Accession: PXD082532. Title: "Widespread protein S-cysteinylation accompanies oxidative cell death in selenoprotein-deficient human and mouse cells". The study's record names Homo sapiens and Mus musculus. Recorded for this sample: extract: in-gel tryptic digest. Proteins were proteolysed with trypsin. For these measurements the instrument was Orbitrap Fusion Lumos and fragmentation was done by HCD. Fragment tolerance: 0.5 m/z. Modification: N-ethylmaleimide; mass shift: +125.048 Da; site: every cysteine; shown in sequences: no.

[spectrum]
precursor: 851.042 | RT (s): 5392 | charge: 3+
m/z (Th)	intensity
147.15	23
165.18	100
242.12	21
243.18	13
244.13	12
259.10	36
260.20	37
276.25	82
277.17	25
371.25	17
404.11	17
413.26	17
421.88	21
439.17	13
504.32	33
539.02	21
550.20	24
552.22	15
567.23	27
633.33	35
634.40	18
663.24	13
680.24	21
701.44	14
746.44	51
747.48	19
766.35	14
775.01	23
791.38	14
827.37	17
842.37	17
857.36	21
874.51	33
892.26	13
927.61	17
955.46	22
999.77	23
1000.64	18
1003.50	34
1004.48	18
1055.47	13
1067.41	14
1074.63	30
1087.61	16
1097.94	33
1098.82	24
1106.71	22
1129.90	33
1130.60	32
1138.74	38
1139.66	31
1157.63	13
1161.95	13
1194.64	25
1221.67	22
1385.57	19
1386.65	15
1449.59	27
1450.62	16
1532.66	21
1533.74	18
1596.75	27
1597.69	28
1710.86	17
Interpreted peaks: 147.15 (y1 +K), 260.20 (y2 +I), 504.32 (y4 +DE), 633.33 (y5 +E), 746.44 (y6 +I), 874.51 (y7 +Q), 1003.50 (y8 +E), 1221.67 (y10 +AM[+15.9949]), 1449.59 (y11 +C), 1596.75 (y12 +F), 1074.63 (y17²⁺), 1138.74 (y18²⁺ +Q), 276.25 (b2 +FQ), 404.11 (b3 +Q), 842.37 (b7), 421.88 (b7²⁺), 955.46 (b8 +I), 701.44 (b11²⁺ +FCA), 775.01 (b12²⁺ +M[+15.9949]), 371.25 (y3-H2O), 259.10 (b2-NH3), 634.40 (y5 iso1), 747.48 (y6 iso1), 1004.48 (y8 iso1), 1450.62 (y11 iso1), 1597.69 (y12 iso1)
Interpretation: FQQDDAHIFCAM[+15.9949]EQIEDEIK
Confidence in the match: 99%
Other possibilities: -
Theoretical neutral mass: 2550.1043 Da | Share of listed intensity explained: 47% | Backbone bonds with an ion: 14 of 19 | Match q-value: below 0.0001 | Precursor neutral mass: 2550.104 Da | Order taken from the database: F1-Q2, D4-H7, D17-E18